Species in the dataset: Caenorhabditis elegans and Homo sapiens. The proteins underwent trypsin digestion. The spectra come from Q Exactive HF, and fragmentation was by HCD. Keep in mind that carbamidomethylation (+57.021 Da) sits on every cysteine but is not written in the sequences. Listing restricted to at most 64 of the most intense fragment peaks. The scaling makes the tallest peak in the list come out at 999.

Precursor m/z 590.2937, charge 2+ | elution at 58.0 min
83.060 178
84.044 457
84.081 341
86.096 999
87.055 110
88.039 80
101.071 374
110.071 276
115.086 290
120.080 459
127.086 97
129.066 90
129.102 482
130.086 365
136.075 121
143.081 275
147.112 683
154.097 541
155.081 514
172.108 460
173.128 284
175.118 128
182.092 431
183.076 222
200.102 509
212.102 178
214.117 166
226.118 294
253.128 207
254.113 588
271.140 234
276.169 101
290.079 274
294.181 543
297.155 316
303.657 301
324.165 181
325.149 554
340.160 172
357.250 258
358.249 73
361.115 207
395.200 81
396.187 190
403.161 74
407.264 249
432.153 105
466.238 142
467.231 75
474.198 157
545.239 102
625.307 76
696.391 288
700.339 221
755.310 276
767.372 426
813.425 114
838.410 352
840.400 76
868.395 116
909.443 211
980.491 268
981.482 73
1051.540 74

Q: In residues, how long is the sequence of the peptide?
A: It contains 11 residues.

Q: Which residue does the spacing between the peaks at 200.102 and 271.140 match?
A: Gap: 71.038 | Match: alanine (A) | Residue mass: 71.037

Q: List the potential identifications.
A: QAAAAACQ(deam)LFK (confidence 0.99)

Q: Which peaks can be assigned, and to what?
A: immonium Q-NH3 (84.044) | immonium K-NH3 (84.081) | immonium L/I (86.096) | a1 (101.071) | int(AA-CO) (115.086) | immonium F (120.080) | y1-H2O (129.102) | y1-NH3 (130.086) | int(AA) (143.081) | y1 (147.112) | a2 (172.108) | b2-H2O (182.092) | b2-NH3 (183.076) | b2 (200.102) | int(AAA) (214.117) | b3-H2O (253.128) | b3-NH3 (254.113) | b3 (271.140) | y2-H2O (276.169) | int(CQ(deam)) (290.079) | y2 (294.181) | b4-H2O (324.165) | b4-NH3 (325.149) | y5-NH3^2 (340.160) | int(ACQ(deam)) (361.115) | b5-H2O (395.200) | b5-NH3 (396.187) | int(CQ(deam)L) (403.161) | y3 (407.264) | int(AACQ(deam)) (432.153) | b6-H2O (466.238) | int(ACQ(deam)L) (474.198) | b8-H2O (755.310) | y6 (767.372) | y7 (838.410) | b9-H2O (868.395) | y8 (909.443) | y9 (980.491)

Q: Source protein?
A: ATP-dependent RNA helicase DHX30 (DHX30, Q7L2E3, Homo sapiens), residues 112 to 122.